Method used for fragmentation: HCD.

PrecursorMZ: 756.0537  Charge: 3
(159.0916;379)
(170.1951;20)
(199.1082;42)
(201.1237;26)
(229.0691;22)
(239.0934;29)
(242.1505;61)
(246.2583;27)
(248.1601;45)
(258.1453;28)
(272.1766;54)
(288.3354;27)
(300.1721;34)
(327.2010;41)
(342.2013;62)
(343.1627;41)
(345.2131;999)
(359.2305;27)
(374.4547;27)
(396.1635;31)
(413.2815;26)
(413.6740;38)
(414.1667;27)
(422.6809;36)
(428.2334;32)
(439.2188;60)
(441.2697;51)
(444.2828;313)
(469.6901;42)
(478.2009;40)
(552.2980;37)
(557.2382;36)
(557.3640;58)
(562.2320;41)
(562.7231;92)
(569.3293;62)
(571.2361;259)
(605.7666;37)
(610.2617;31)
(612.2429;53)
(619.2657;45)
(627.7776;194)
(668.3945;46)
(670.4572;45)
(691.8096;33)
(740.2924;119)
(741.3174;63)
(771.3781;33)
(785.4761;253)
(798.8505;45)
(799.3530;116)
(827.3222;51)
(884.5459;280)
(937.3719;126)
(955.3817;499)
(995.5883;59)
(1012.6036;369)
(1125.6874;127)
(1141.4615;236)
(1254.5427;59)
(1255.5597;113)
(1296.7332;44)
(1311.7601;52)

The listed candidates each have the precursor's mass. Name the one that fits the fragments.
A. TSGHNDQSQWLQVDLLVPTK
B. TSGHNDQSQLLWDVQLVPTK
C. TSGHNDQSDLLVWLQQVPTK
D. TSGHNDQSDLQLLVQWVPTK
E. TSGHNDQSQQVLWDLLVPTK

Candidate A, TSGHNDQSQWLQVDLLVPTK. Count of matched b and y ions: 22 for A, 11 for B, 7 for C, 7 for D and 14 for E.

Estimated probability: 0.99
Fragment annotation: {"imm(W)": 159.0916, "int. PT": 199.1082, "int. LQ": 242.1505, "y2": 248.1601, "int. WL-CO": 272.1766, "int. WL": 300.1721, "y3-H2O": 327.2010, "int. DLL": 342.2013, "int. QVD": 343.1627, "y3": 345.2131, "int. SGHN": 396.1635, "b8^2": 414.1667, "int. VDLL": 441.2697, "y4": 444.2828, "b9-NH3^2": 469.6901, "b9^2": 478.2009, "y5": 557.3640, "b10-H2O^2": 562.2320, "b10-NH3^2": 562.7231, "b10^2": 571.2361, "b6": 612.2429, "b11-NH3^2": 619.2657, "b11^2": 627.7776, "y6": 670.4572, "b12^2": 691.8096, "b7": 740.2924, "y7": 785.4761, "b14^2": 798.8505, "b8": 827.3222, "y8": 884.5459, "b9-H2O": 937.3719, "b9": 955.3817, "y9-NH3": 995.5883, "y9": 1012.6036, "y10": 1125.6874, "b10": 1141.4615, "b11": 1254.5427, "y11": 1311.7601}